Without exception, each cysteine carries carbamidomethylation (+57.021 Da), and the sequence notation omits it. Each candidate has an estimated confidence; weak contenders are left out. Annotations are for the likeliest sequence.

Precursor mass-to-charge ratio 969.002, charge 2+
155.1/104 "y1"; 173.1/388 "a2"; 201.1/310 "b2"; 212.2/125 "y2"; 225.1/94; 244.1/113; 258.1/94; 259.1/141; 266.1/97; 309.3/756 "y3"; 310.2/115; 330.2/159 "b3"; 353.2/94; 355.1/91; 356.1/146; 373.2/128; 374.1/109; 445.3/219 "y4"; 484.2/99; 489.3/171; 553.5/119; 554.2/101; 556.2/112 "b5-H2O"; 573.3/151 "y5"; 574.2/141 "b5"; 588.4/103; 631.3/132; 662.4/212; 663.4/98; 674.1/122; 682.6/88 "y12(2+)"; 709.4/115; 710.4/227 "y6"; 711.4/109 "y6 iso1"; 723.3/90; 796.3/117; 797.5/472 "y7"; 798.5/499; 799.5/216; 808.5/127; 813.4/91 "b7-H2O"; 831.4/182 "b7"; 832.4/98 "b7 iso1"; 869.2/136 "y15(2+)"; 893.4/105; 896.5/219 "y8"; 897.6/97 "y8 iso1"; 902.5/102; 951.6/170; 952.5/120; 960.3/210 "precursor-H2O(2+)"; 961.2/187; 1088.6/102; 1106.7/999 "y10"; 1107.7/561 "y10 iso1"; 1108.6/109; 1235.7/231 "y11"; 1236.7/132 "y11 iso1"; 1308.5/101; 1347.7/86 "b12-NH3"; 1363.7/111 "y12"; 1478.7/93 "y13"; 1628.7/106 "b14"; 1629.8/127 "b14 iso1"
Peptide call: SLEEDQEPIVSHQK(+8)PGK(+8) (prob. 99%)
PTMs: a heavy SILAC label on K14 and a heavy SILAC label on K17 | Chemical formula: C70[13C]12H133N19[15N]4O30 | Theoretical neutral mass: 1935.9873 Da | Intensity explained: 60% | Species: Homo sapiens

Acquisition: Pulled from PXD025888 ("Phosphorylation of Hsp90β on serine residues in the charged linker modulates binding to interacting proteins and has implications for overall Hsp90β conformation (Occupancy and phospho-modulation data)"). The sample under study is from Homo sapiens. Spectra from Orbitrap Fusion. Expect fragment mass errors of up to 0.5 m/z.